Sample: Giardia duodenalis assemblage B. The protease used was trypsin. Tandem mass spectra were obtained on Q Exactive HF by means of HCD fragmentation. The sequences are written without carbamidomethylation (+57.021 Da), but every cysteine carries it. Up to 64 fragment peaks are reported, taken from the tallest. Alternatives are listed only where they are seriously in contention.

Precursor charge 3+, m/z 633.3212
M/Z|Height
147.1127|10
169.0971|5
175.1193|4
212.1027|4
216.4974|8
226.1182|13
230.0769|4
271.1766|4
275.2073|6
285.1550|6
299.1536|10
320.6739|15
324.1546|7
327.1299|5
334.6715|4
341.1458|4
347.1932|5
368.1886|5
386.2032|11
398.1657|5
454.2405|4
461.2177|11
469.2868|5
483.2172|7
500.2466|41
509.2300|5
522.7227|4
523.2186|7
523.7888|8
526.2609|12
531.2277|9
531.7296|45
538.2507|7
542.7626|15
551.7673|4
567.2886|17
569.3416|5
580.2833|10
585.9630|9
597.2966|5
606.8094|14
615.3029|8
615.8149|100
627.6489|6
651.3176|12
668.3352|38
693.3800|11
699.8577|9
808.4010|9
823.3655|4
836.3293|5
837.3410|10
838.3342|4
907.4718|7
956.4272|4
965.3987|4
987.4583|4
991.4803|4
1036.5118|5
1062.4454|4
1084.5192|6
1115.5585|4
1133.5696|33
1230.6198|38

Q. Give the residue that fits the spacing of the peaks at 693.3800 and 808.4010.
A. The two peaks differ by 115.0210; this matches aspartate (D), residue mass 115.0269.

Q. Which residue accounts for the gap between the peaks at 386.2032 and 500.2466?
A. Peak-to-peak difference 114.0434; matches asparagine (N), residue mass 114.0429.

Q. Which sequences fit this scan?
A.
1. AAKDNPAPPEVDSHGHKK | 99%

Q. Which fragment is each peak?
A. y(1) = 147.1127; int PA = 169.0971; int NP = 212.1027; int DN = 230.0769; b(3) = 271.1766; y(2) = 275.2073; b(6)²⁺ = 299.1536; int PPE = 324.1546; int DNP = 327.1299; b(7)²⁺ = 334.6715; y(6)²⁺ = 347.1932; b(4)-H2O = 368.1886; b(4) = 386.2032; int DNPA = 398.1657; y(8)²⁺ = 454.2405; y(4) = 469.2868; b(5)-NH3 = 483.2172; b(5) = 500.2466; int PPEVD = 538.2507; y(10)²⁺ = 567.2886; y(16)³⁺ = 585.9630; b(6) = 597.2966; y(11)-H2O²⁺ = 606.8094; y(11)²⁺ = 615.8149; p-NH3³⁺ = 627.6489; b(7) = 668.3352; y(6) = 693.3800; y(13)²⁺ = 699.8577; y(7) = 808.4010; y(8) = 907.4718; b(10) = 991.4803; y(9) = 1036.5118; y(10)-H2O = 1115.5585; y(10) = 1133.5696; y(11) = 1230.6198